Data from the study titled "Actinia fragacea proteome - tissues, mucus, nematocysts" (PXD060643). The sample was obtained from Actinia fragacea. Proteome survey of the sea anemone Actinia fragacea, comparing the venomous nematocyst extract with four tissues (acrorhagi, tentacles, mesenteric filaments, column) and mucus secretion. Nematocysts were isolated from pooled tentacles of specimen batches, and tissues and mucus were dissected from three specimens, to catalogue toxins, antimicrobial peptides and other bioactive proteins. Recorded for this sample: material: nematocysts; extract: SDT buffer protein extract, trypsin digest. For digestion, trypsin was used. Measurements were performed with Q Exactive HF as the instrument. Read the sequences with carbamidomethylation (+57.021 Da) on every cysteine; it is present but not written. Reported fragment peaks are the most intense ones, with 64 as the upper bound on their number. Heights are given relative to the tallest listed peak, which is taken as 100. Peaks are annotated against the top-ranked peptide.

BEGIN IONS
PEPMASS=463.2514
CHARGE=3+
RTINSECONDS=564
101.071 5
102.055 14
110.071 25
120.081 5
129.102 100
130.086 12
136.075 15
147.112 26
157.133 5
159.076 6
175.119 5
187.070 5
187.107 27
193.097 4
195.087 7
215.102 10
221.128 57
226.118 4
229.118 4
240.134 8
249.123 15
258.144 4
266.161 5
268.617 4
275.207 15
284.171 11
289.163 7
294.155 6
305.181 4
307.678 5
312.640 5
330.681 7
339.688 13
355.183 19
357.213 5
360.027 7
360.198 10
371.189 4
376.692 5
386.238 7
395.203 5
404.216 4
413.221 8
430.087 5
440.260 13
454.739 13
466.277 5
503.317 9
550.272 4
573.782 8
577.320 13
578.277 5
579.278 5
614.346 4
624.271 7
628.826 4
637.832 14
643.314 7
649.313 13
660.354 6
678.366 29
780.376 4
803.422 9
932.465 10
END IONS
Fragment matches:
147.11 → y1
275.21 → y2
503.32 → y4
803.42 → y7
932.47 → y8
573.78 → y10++
637.83 → y11++
357.21 → b3
129.10 → y1-H2O
130.09 → y1-NH3
386.24 → y3-H2O
614.35 → y5-H2O
307.68 → y5-H2O++
628.83 → y11-H2O++
102.06 → E immonium
Suggested sequence: IKDVEGNEVEKK (confidence 99%)
Elemental formula: C59H102N16O22
Calculated mass: 1386.7355 Da
Backbone bonds with an ion: 8 of 11
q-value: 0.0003
Measured neutral mass: 1386.732 Da